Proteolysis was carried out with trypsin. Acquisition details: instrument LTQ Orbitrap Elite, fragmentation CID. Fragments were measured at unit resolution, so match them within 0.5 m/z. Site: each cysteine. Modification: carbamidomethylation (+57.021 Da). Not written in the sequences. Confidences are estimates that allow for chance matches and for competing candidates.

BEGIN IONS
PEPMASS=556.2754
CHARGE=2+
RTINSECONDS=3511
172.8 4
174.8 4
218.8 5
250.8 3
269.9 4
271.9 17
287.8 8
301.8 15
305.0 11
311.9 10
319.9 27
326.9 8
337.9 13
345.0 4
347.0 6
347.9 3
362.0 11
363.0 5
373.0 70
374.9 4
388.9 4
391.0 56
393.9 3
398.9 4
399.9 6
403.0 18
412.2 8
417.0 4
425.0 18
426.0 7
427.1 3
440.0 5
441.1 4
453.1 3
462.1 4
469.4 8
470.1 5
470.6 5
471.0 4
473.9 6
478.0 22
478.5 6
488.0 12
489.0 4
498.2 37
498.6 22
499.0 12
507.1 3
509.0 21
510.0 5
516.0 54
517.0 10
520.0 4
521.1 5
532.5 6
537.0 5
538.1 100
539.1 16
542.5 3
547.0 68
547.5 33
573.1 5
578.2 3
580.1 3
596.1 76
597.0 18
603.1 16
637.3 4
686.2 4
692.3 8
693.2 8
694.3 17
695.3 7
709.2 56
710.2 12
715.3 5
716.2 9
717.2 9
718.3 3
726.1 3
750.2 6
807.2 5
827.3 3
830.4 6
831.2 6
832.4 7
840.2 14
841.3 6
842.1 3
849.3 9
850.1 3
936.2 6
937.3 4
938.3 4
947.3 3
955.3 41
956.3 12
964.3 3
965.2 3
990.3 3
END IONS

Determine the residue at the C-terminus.
K, that is, lysine.

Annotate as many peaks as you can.
305.0: y3 +GTK, 362.0: y4 +G, 509.0: y5 +F, 596.1: y6 +S, 709.2: y7 +L, 840.2: y8 +M, 955.3: y9 +D, 478.0: y9²⁺, 271.9: b3 +GVD, 403.0: b4 +M, 516.0: b5 +L, 603.1: b6 +S, 750.2: b7 +F, 807.2: b8 +G, 345.0: y4-NH3, 498.2: b5-H2O, 947.3: b10-H2O, 374.9: a4, 488.0: a5, 547.0: p-H2O²⁺, 510.0: y5+i, 517.0: b5+i, 597.0: y6+i, 710.2: y7+i, 841.3: y8+i, 956.3: y9+i

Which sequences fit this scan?
GVDMLSFGGTK
Confidence: 99%

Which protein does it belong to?
L-threonine aldolase (A4U53_05235, A0A179BHE7, Rhizobium leguminosarum), residues 194 to 204; it is shared, with other genes numbering 21.